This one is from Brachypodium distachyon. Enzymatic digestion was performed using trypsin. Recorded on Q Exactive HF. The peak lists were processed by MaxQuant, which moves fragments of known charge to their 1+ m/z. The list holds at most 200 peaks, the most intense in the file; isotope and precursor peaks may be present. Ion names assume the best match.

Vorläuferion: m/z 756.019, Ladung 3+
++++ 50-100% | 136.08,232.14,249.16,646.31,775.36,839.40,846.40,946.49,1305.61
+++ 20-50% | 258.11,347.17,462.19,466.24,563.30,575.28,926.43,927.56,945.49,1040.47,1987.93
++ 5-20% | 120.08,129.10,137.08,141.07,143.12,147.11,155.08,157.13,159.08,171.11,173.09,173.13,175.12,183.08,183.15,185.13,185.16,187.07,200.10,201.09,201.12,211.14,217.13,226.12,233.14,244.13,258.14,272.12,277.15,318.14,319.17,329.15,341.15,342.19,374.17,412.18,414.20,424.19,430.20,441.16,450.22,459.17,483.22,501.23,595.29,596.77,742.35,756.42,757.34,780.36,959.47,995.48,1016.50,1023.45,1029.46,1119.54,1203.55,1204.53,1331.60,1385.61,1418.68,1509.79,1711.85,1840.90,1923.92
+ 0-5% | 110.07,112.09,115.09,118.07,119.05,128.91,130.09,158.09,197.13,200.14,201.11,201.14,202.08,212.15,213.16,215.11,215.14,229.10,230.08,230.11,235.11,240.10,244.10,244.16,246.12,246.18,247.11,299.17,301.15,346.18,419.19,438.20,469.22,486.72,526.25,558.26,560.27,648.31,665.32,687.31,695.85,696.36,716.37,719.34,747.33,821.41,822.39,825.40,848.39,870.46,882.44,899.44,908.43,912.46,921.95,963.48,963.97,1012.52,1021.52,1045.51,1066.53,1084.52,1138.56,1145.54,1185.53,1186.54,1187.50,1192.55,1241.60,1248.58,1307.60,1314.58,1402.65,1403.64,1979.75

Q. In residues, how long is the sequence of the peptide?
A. Residue count: 21.

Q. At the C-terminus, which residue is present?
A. R, arginine.

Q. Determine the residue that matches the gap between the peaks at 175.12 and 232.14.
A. The match is glycine (G): gap 57.02, residue mass 57.02.

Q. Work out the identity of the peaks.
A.
- y7, 839.40
- Imm-Y, 136.08
- b9-H2O, 846.40
- y2, 232.14
- b3, 258.11
- y9, 1040.47
- y8, 926.43
- y4, 466.24
- b2, 187.07
- y5, 595.29
- y10, 1203.55
- y6, 742.35
- b5-H2O, 412.18
- b6-H2O, 483.22
- y3, 319.17
- Imm-F, 120.08
- y9-NH3, 1023.45
- y1, 175.12
- b6, 501.23
- y11, 1331.60
- a2, 159.08
- b5, 430.20
- int. PFE, 374.17
- int. AAT, 244.13
- Imm-Y 13C, 137.08
- b4, 329.15
- int. FEF, 424.19
- int. AAT-H2O, 226.12
- y2 13C, 233.14
- y12-NH3, 1385.61
- int. VAQ, 299.17
- a4, 301.15
- y11-NH3, 1314.58
- b8-H2O, 747.33
- y12, 1402.65
- y10-H2O, 1185.53
- y1-NH3, 158.09
- a3, 230.11
- b11-H2O, 1045.51
- Imm-R-NH3, 112.09
- y8-H2O, 908.43
- b3-H2O, 240.10
- y2-NH3, 215.11
- y7-NH3, 822.39
- y7-H2O, 821.41

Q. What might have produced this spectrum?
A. ADAATAYTVAQYNSPFEFSGR
Est. probability: 99%
Other possibilities: none close

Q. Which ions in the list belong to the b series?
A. b2, b3, b4, b5 and b6.

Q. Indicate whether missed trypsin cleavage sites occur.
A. No missed cleavages.